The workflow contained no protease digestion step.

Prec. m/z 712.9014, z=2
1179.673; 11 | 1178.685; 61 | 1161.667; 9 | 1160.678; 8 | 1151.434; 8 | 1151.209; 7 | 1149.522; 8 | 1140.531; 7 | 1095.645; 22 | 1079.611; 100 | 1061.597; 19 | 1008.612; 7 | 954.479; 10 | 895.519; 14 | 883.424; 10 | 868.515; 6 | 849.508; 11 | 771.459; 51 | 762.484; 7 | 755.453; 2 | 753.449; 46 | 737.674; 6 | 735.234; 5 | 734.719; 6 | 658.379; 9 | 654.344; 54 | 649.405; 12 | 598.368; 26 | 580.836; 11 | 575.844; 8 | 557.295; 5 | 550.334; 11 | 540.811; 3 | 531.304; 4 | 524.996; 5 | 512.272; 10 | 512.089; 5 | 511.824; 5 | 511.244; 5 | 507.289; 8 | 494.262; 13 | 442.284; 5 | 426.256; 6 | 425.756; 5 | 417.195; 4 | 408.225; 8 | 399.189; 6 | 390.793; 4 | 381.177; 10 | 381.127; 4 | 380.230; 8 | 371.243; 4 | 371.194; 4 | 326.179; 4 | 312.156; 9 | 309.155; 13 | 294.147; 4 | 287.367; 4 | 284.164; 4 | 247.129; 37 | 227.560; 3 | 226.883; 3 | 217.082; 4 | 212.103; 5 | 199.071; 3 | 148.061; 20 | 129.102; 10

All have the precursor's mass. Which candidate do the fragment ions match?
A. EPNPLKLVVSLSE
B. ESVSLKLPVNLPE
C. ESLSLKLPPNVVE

ESLSLKLPPNVVE, option C. Matched b and y ions stand at 1 for A, 3 for B and 14 for C.

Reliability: secure, 99%
Annotation: 148.061 -> y1 | 199.071 -> b2-H2O | 212.103 -> int(PN) | 217.082 -> b2 | 247.129 -> y2 | 309.155 -> int(PPN) | 312.156 -> b3-H2O | 399.189 -> b4-H2O | 408.225 -> int(PPNV) | 417.195 -> b4 | 425.756 -> b8-H2O(2+) | 512.272 -> b5-H2O | 531.304 -> b10-H2O(2+) | 557.295 -> y5 | 580.836 -> b11-H2O(2+) | 654.344 -> y6 | 658.379 -> b6 | 753.449 -> b7-H2O | 771.459 -> b7 | 868.515 -> b8 | 895.519 -> y8 | 1008.612 -> y9 | 1061.597 -> b10-H2O | 1079.611 -> b10 | 1095.645 -> y10 | 1160.678 -> b11-H2O | 1161.667 -> b11-NH3 | 1178.685 -> b11